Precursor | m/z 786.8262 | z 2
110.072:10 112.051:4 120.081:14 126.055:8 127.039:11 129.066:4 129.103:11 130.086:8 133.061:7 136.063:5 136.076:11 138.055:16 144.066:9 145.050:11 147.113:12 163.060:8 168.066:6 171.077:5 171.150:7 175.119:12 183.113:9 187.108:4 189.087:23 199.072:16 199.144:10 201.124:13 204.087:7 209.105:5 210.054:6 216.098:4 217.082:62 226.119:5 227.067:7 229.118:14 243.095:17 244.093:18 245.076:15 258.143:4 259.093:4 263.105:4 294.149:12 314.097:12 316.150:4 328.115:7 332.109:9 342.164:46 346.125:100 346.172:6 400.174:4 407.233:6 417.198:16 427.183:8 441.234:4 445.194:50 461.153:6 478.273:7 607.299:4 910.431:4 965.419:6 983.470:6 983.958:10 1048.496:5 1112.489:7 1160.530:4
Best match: DTDEFDNEEALM[Oxidation]K
Confidence in the match: confident, 99%
Mass error: +5.2 ppm
Share of listed intensity explained: 42%
Bond coverage: 8 of 12
Protein's organism: Caenorhabditis elegans
Observed mass: 1571.638 Da
Annotation:
* 346.125 = TDE internal
* 217.082 = b2
* 189.087 = a2
* 199.072 = b2-H2O
* 120.081 = Imm-F
* 147.113 = y1
* 314.097 = b3-H2O
* 294.149 = y2
* 129.103 = y1-H2O
* 332.109 = b3
* 130.086 = y1-NH3
* 478.273 = y4
* 1112.489 = y9
* 328.115 = TDE-H2O internal
* 965.419 = y8
* 461.153 = b4
* 407.233 = y3
* 1048.496 = y9-CH4SO

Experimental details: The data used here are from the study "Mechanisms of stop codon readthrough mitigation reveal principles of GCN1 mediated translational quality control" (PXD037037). Species listed for the study: Caenorhabditis elegans and Homo sapiens. Cleavage enzyme: trypsin. Note that the data were acquired on Q Exactive HF with HCD fragmentation.